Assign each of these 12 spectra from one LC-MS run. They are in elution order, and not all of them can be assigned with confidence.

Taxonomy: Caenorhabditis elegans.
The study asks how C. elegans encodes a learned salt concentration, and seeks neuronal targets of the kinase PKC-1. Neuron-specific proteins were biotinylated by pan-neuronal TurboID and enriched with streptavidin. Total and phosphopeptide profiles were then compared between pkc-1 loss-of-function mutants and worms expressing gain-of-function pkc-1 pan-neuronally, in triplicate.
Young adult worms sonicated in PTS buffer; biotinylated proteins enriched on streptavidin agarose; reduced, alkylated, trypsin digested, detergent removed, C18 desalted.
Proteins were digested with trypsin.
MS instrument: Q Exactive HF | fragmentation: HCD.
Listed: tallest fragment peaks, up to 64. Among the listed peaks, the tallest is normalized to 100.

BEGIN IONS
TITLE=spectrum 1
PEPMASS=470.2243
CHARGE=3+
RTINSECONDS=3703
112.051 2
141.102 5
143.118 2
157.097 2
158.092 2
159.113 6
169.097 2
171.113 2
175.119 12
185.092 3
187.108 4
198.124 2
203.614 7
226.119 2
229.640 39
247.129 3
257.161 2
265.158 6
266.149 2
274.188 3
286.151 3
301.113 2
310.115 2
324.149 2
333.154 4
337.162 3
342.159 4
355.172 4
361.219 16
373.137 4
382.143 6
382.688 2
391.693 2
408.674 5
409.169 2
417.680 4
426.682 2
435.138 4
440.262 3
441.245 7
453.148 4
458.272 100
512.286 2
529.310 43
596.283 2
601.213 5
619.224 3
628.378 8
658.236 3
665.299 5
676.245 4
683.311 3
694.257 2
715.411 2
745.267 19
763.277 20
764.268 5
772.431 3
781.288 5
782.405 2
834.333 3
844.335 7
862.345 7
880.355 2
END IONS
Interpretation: ERS[+79.9663]PSGSVAPSVR
Posterior probability: 99%
Chemical formula: C54H94N19O23P; Backbone bonds with an ion: 10 of 12; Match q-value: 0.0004; Source protein: SAP domain-containing ribonucleoprotein (ccar-1, A0A0S4XR43)
Fragment annotation:
m/z 175.119: y1
m/z 274.188: y2
m/z 361.219: y3
m/z 458.272: y4
m/z 229.640: y4^2
m/z 529.310: y5
m/z 265.158: y5^2
m/z 628.378: y6
m/z 715.411: y7
m/z 772.431: y8
m/z 286.151: b2
m/z 453.148: b3
m/z 694.257: b6
m/z 781.288: b7
m/z 880.355: b8
m/z 158.092: y1-17
m/z 257.161: y2-17
m/z 440.262: y4-18
m/z 441.245: y4-17
m/z 512.286: y5-17
m/z 355.172: b3-98
m/z 435.138: b3-18
m/z 619.224: b5-18
m/z 310.115: b5-18^2
m/z 596.283: b6-98
m/z 676.245: b6-18
m/z 683.311: b7-98
m/z 763.277: b7-18
m/z 764.268: b7-17
m/z 342.159: b7-98^2
m/z 382.143: b7-18^2
m/z 862.345: b8-18
m/z 391.693: b8-98^2
m/z 141.102: int(AP-28)
m/z 143.118: int(VA-28)
m/z 157.097: int(PS-28)
m/z 159.113: int(SV-28)
m/z 169.097: int(AP)
m/z 171.113: int(VA)
m/z 185.092: int(PS)
m/z 187.108: int(SV)

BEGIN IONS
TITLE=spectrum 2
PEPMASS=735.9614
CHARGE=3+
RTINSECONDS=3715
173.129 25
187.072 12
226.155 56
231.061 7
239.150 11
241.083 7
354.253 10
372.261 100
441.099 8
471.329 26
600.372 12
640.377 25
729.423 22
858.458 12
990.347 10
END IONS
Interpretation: KQYDS[+79.9663]DGDDDEEEEVPKK
Posterior probability: 70%
Other possibilities: KQY[+79.9663]DSDGDDDEEEEVPKK 20%
Source protein: Nucleolin homolog 1 (nucl-1, O45181)
Fragment annotation, taking the likeliest candidate:
m/z 372.261: y3
m/z 471.329: y4
m/z 600.372: y5
m/z 858.458: y7
m/z 354.253: y3-18
m/z 239.150: b2-18
m/z 226.155: int(PK)
m/z 231.061: int(DD)

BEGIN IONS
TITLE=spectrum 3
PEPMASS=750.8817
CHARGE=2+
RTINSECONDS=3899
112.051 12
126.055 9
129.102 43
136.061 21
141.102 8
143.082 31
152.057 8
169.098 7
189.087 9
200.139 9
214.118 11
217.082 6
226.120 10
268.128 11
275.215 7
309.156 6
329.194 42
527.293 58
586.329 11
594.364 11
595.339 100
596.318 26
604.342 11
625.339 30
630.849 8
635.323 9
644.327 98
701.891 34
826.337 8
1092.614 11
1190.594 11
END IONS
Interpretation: AAAPPASLKS[+79.9663]PTPGR
Posterior probability: 95%
Chemical formula: C62H106N19O22P; Backbone bonds with an ion: 6 of 14; Source protein: Calponin-like protein OV9M (clik-1, Q23050)
Fragment annotation:
m/z 329.194: y3
m/z 527.293: y5
m/z 1190.594: y11
m/z 644.327: y12^2
m/z 143.082: b2
m/z 214.118: b3
m/z 635.323: b13^2
m/z 596.318: y6-98
m/z 1092.614: y11-98
m/z 595.339: y12-98^2
m/z 630.849: y13-98^2
m/z 586.329: b13-98^2
m/z 701.891: precursor-98^2
m/z 141.102: int(AP-28)
m/z 169.098: int(AP)
m/z 594.364: int(PPASLK)

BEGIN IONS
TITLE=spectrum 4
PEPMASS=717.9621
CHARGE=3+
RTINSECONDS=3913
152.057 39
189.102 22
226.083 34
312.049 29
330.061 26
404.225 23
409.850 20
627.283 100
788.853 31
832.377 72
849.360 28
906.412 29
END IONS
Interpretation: SS[+79.9663]SFSSFNHNKSENDTQR
Posterior probability: 25%
Other possibilities: S[+79.9663]SSFSSFNHNKSENDTQR 20%; SSS[+79.9663]FSSFNHNKSENDTQR 10%
Fragment annotation, taking the likeliest candidate:
m/z 404.225: y3
m/z 849.360: y7
m/z 788.853: y13^2
m/z 832.377: y14^2

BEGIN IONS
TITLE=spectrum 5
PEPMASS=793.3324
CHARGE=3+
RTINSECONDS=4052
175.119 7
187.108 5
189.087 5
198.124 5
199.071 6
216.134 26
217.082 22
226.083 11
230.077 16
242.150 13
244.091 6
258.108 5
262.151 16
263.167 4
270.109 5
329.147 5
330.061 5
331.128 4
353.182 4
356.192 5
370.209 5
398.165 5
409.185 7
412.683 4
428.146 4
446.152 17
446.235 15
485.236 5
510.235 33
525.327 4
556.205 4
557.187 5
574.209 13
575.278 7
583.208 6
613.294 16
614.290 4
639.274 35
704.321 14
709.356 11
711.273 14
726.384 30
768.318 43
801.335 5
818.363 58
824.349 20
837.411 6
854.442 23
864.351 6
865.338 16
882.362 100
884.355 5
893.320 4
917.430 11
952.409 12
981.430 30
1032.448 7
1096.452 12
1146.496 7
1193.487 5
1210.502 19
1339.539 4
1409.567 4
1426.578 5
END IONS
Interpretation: SKS[+79.9663]AEQLQSENDVNEETM[+15.9949]SR
Posterior probability: 95%
Other possibilities: S[+79.9663]KSAEQLQSENDVNEETM[+15.9949]SR 5%
Chemical formula: C89H149N28O44PS; Backbone bonds with an ion: 16 of 19; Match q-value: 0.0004; Source protein: SAX-2 (sax-2, Q5UBX5)
Fragment annotation, taking the likeliest candidate:
m/z 175.119: y1
m/z 262.151: y2
m/z 409.185: y3
m/z 510.235: y4
m/z 639.274: y5
m/z 768.318: y6
m/z 882.362: y7
m/z 981.430: y8
m/z 1096.452: y9
m/z 1210.502: y10
m/z 1339.539: y11
m/z 1426.578: y12
m/z 216.134: b2
m/z 583.208: b5
m/z 711.273: b6
m/z 824.349: b7
m/z 412.683: b7^2
m/z 952.409: b8
m/z 446.235: y4-64
m/z 575.278: y5-64
m/z 704.321: y6-64
m/z 818.363: y7-64
m/z 864.351: y7-18
m/z 865.338: y7-17
m/z 917.430: y8-64
m/z 1146.496: y10-64
m/z 1193.487: y10-17
m/z 1409.567: y12-17
m/z 198.124: b2-18
m/z 356.192: b4-98
m/z 485.236: b5-98
m/z 613.294: b6-98
m/z 726.384: b7-98
m/z 854.442: b8-98
m/z 189.087: int(SE-28)
m/z 199.071: int(SE-18)
m/z 217.082: int(SE)
m/z 226.083: int(EN-18)
m/z 230.077: int(ND)
m/z 242.150: int(QL)
m/z 244.091: int(EN)
m/z 258.108: int(EQ)
m/z 329.147: int(AEQ)
m/z 370.209: int(QLQ)
m/z 446.152: int(SEND)

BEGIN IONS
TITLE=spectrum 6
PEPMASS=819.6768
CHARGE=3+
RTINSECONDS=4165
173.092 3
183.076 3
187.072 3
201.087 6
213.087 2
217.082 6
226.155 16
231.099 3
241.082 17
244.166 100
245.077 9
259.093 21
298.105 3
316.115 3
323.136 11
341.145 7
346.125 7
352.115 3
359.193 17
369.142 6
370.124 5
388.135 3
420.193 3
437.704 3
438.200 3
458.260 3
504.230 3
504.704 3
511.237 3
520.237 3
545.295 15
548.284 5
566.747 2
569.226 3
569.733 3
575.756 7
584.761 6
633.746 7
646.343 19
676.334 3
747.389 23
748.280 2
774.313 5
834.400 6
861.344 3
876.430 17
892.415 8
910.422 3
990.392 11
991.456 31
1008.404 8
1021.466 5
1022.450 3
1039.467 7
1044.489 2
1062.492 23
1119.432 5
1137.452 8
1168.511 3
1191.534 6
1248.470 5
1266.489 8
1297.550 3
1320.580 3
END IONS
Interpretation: EAAS[+79.9663]PKQSEEEEADETTSVDPK
Posterior probability: 99%
Chemical formula: C96H154N25O48P; Backbone bonds with an ion: 13 of 21; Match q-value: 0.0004; Source protein: JNK-interacting protein (unc-16, P34609)
Fragment annotation:
m/z 244.166: y2
m/z 359.193: y3
m/z 458.260: y4
m/z 545.295: y5
m/z 646.343: y6
m/z 747.389: y7
m/z 876.430: y8
m/z 991.456: y9
m/z 1062.492: y10
m/z 1191.534: y11
m/z 1320.580: y12
m/z 201.087: b2
m/z 1008.404: b9
m/z 504.704: b9^2
m/z 1137.452: b10
m/z 569.226: b10^2
m/z 1266.489: b11
m/z 633.746: b11^2
m/z 226.155: y2-18
m/z 1044.489: y10-18
m/z 183.076: b2-18
m/z 341.145: b4-98
m/z 438.200: b5-98
m/z 774.313: b7-18
m/z 861.344: b8-18
m/z 910.422: b9-98
m/z 990.392: b9-18
m/z 1039.467: b10-98
m/z 1119.432: b10-18
m/z 520.237: b10-98^2
m/z 1168.511: b11-98
m/z 1248.470: b11-18
m/z 584.761: b11-98^2
m/z 1297.550: b12-98
m/z 173.092: a2
m/z 187.072: int(AD)
m/z 213.087: int(DP)
m/z 217.082: int(SE)
m/z 231.099: int(ET)
m/z 241.082: int(EE-18)
m/z 245.077: int(DE)
m/z 259.093: int(EE)
m/z 298.105: int(EAD-18)
m/z 316.115: int(EAD)
m/z 346.125: int(SEE)
m/z 370.124: int(EEE-18)
m/z 388.135: int(EEE)
m/z 569.733: b10^2+i

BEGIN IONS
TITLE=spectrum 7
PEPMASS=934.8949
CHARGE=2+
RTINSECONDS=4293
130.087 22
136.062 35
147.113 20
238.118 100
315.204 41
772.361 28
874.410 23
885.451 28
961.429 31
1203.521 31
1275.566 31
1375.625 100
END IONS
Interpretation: SAS[+79.9663]PATANQSSWGDNPAK
Posterior probability: 70%
Other possibilities: S[+79.9663]ASPATANQSSWGDNPAK 20%
Source protein: UBA domain-containing protein (CELE_T24B8.7, G5EG81)
Fragment annotation, taking the likeliest candidate:
m/z 147.113: y1
m/z 315.204: y3
m/z 874.410: y8
m/z 961.429: y9
m/z 1203.521: y11
m/z 1375.625: y13
m/z 772.361: y15^2
m/z 130.087: y1-17

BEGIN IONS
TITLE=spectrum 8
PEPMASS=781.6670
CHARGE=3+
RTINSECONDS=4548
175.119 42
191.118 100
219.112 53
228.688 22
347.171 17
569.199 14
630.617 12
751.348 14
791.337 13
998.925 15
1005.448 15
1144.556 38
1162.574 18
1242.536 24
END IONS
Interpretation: AFQSVNDDSHPNS[+79.9663]LTTSTADR
Posterior probability: 65%
Other possibilities: AFQSVNDDSHPNSLT[+79.9663]TSTADR 5%; AFQSVNDDSHPNSLTTS[+79.9663]TADR 5%
Fragment annotation, taking the likeliest candidate:
m/z 175.119: y1
m/z 1242.536: y11
m/z 791.337: y14^2
m/z 998.925: y18^2
m/z 219.112: b2
m/z 347.171: b3
m/z 1144.556: y11-98
m/z 191.118: a2

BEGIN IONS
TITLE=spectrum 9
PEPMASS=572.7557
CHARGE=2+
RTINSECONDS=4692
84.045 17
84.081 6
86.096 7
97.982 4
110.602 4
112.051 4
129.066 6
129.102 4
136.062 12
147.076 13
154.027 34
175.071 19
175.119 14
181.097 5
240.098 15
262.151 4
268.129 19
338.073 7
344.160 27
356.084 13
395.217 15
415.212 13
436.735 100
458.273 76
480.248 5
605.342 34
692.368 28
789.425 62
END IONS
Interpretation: SST[+79.9663]PSFPVSR
Posterior probability: 98%
Chemical formula: C46H74N13O19P; Backbone bonds with an ion: 7 of 9; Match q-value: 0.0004; Source protein: Tensin homolog (tns-1, H2L045)
Fragment annotation:
m/z 175.119: y1
m/z 262.151: y2
m/z 458.273: y4
m/z 605.342: y5
m/z 692.368: y6
m/z 789.425: y7
m/z 395.217: y7^2
m/z 175.071: b2
m/z 356.084: b3
m/z 436.735: y8-98^2
m/z 480.248: y9-98^2
m/z 338.073: b3-18
m/z 147.076: a2

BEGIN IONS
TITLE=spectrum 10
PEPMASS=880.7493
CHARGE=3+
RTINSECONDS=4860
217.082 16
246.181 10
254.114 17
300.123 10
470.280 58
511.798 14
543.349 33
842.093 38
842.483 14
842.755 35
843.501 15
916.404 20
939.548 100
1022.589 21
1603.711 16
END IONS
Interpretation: [+42.0106]-TQQSDKDASVSETTT[+79.9663]PPTTPVTVK
Posterior probability: 70%
Other possibilities: [+42.0106]-TQQSDKDAS[+79.9663]VSETTTPPTTPVTVK 5%
Fragment annotation, taking the likeliest candidate:
m/z 246.181: y2
m/z 543.349: y5
m/z 842.483: y8
m/z 939.548: y9
m/z 470.280: y9^2
m/z 916.404: b8
m/z 1022.589: y10-98
m/z 511.798: y10-98^2
m/z 254.114: b2-18
m/z 1603.711: b15-98
m/z 217.082: int(SE)

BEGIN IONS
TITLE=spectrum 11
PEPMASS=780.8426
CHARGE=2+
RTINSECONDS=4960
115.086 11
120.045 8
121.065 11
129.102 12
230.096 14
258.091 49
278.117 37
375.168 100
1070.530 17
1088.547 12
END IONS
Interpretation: KYGINQETT[+79.9663]APC[+57.0215]V
Posterior probability: 30%
Other possibilities: KYGINQET[+79.9663]TAPC[+57.0215]V 30%
Fragment annotation, taking the likeliest candidate:
m/z 278.117: y2
m/z 375.168: y3
m/z 1088.547: b10-98
m/z 230.096: int(PC[+57.0215]-28)
m/z 258.091: int(PC[+57.0215])

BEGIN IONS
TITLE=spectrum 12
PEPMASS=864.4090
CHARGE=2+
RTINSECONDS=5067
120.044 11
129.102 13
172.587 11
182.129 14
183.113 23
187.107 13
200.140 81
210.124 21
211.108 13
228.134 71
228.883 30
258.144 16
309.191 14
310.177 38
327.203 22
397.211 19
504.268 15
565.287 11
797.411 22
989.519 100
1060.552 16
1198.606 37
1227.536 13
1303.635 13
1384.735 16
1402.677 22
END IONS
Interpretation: QVVSSS[+79.9663]APTSSIDIEK
Posterior probability: 80%
Other possibilities: QVVSS[+79.9663]SAPTSSIDIEK 10%
Source protein: Helix-loop-helix protein 30 (hlh-30, H2KZZ2)
Fragment annotation, taking the likeliest candidate:
m/z 504.268: y4
m/z 989.519: y9
m/z 1060.552: y10
m/z 1227.536: y11
m/z 228.134: b2
m/z 327.203: b3
m/z 129.102: y1-18
m/z 258.144: y2-18
m/z 565.287: y11-98^2
m/z 1303.635: y13-98
m/z 210.124: b2-18
m/z 211.108: b2-17
m/z 309.191: b3-18
m/z 310.177: b3-17
m/z 397.211: b4-17
m/z 200.140: a2
m/z 187.107: int(VS)